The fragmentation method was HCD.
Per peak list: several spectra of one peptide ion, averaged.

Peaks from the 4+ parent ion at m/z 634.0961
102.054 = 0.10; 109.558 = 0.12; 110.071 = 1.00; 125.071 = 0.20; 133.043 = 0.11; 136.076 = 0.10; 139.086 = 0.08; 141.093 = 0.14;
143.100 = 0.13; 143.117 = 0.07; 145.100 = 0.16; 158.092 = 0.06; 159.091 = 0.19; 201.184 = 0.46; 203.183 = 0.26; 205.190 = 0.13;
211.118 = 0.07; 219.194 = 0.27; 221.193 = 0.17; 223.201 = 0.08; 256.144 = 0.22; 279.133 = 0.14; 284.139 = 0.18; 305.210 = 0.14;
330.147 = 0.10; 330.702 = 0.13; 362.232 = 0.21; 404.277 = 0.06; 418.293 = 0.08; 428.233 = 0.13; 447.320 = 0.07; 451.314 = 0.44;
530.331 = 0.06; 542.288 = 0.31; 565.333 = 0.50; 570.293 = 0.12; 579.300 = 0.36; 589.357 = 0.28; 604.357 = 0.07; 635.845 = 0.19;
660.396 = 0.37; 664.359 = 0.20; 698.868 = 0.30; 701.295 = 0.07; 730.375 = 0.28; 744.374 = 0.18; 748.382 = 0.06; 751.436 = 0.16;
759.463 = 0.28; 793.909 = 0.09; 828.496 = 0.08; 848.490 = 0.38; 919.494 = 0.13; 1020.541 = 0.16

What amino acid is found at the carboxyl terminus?
Lysine, K.

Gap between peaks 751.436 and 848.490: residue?
The gap amounts to 97.054; the matching residue is proline (P) at residue mass 97.053.

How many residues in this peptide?
A total of 17 residues.

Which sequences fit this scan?
(itraq8)-GINAVC(cam)THLGC(cam)VVPWNK(itraq8), 99%

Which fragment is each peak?
451.31: y1
751.44: y3
848.49: y4
362.23: b1
589.36: b3
660.40: b4
759.46: b5
919.49: b6
1020.54: b7
579.30: b8++
635.85: b9++
664.36: b10++
744.37: b11++
793.91: b12++
570.29: b8-H2O++
447.32: a2
256.14: int. PW-CO
284.14: int. PW
110.07: immonium H
133.04: immonium C(cam)
159.09: immonium W
305.21: intact tag